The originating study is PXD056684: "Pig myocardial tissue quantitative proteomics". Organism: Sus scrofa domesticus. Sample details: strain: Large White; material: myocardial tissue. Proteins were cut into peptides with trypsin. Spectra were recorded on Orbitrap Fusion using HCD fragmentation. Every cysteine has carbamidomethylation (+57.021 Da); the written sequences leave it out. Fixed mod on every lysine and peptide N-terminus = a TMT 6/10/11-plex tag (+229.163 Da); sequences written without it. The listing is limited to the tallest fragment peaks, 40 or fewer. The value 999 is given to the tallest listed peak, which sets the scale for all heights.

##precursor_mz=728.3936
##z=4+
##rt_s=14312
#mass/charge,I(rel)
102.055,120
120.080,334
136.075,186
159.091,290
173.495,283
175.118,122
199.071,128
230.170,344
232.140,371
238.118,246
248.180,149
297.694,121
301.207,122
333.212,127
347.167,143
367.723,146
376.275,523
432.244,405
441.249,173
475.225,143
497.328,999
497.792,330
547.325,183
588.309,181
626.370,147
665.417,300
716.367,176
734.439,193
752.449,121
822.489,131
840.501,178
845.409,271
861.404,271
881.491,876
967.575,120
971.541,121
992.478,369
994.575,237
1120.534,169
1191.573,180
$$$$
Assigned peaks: Imm-E = 102.055; Imm-F = 120.080; y1 = 175.118; tag ion = 230.170; y2 = 232.140; y4 2+ = 238.118; b1 = 301.207; y3 = 347.167; y4 = 475.225; b3 = 497.328; y5 = 588.309; b5 = 665.417; y6 = 716.367; b6-H2O = 734.439; b6 = 752.449; y7 = 845.409; b7 = 881.491; y8 = 992.478; b8 = 994.575; y9 = 1120.534; y10 = 1191.573
Call: APVPASELVAAGVLSQAQFEQLQDGR
Probability correct: 0.99
Modified residues: only the fixed ones; Precursor mass error: +0.1 ppm; Bonds covered: 16 of 25; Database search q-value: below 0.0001; Observed mass: 2909.545 Da